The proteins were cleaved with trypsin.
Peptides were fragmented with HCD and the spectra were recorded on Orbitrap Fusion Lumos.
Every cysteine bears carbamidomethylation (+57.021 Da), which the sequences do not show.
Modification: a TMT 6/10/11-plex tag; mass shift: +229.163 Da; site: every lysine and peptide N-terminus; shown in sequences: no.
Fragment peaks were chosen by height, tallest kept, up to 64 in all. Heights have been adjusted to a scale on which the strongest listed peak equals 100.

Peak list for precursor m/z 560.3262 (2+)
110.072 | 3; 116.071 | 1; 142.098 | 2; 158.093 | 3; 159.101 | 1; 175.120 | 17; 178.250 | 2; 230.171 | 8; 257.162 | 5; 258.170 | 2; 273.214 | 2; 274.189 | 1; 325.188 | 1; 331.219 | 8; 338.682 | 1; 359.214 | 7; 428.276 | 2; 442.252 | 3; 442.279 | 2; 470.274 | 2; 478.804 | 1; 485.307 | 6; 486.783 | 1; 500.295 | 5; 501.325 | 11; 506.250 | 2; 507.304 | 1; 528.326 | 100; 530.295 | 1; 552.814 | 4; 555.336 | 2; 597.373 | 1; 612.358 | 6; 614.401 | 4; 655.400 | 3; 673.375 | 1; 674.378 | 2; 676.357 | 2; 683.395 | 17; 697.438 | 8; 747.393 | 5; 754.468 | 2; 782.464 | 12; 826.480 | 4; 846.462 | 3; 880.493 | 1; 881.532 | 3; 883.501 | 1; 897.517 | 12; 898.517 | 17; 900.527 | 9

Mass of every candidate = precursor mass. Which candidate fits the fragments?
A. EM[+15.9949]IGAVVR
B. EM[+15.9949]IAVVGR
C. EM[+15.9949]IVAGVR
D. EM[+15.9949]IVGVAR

A: EM[+15.9949]IGAVVR. b and y ions with a match: 8 for A, 4 for B, 6 for C and 4 for D.

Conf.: very strong
Fragment ions: 528.326: parent-64(2+); 175.120: y1; 683.395: b5-64; 782.464: b6-64; 697.438: y7-64; 230.171: whole tag; 331.219: a1; 359.214: b1; 612.358: b4-64; 747.393: b5; 257.162: y2-17; 614.401: y6; 881.532: b7-64; 442.252: b2-64; 846.462: b6; 158.093: y1-17; 555.336: b3-64; 676.357: b4; 506.250: b2; 597.373: y6-17; 274.189: y2